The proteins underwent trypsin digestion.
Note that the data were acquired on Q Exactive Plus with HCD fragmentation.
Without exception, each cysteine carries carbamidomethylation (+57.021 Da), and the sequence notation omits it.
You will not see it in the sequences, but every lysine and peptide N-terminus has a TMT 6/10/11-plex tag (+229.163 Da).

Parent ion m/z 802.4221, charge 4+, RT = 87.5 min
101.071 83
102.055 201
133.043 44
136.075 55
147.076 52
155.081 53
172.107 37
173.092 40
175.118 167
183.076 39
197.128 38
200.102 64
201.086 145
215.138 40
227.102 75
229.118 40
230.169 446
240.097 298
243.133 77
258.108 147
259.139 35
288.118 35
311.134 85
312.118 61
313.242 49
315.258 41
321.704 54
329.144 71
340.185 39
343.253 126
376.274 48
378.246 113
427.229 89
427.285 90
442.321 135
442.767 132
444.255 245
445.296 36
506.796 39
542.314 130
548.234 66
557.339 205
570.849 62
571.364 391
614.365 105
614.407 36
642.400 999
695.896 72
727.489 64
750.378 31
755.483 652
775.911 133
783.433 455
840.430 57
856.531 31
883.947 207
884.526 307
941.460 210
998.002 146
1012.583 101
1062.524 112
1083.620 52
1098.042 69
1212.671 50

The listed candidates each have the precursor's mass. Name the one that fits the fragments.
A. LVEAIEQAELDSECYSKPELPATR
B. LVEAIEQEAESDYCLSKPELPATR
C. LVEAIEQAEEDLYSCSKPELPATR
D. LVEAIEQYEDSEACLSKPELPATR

Answer: A, LVEAIEQAELDSECYSKPELPATR.

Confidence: near certain, 99%
Interpreted peaks:
- 642.400: b_4
- 755.483: b_5
- 783.433: y_7
- 230.169: whole tag
- 571.364: b_3
- 884.526: b_6
- 240.097: internal EQ-H2O
- 444.255: y_4
- 941.460: y_14^2
- 883.947: y_13^2
- 557.339: y_5
- 102.055: imm E
- 175.118: y_1
- 258.108: internal EQ
- 998.002: y_15^2
- 201.086: internal EA
- 442.321: b_2
- 775.911: y_11^2
- 343.253: b_1
- 1062.524: y_16^2
- 614.365: y_9^2
- 1012.583: b_7
- 427.285: internal SK-H2O
- 427.229: y_4-NH3
- 311.134: internal EQA-H2O
- 101.071: imm Q
- 243.133: internal IE
- 227.102: internal PE
- 695.896: y_10^2
- 329.144: internal EQA
- 1098.042: y_17^2
- 200.102: internal QA
- 727.489: a_5
- 570.849: y_8^2
- 840.430: y_12^2
- 136.075: imm Y
- 155.081: internal AT-H2O
- 1083.620: b_8
- 1212.671: b_9
- 133.043: imm C(cam)
- 315.258: a_1
- 229.118: internal VE
- 215.138: internal IE-CO
- 173.092: internal AT
- 340.185: internal PEL
- 183.076: internal EA-H2O
- 172.107: internal QA-CO
- 614.407: a_4
- 445.296: internal SK
- 259.139: y_2-NH3
- 856.531: a_6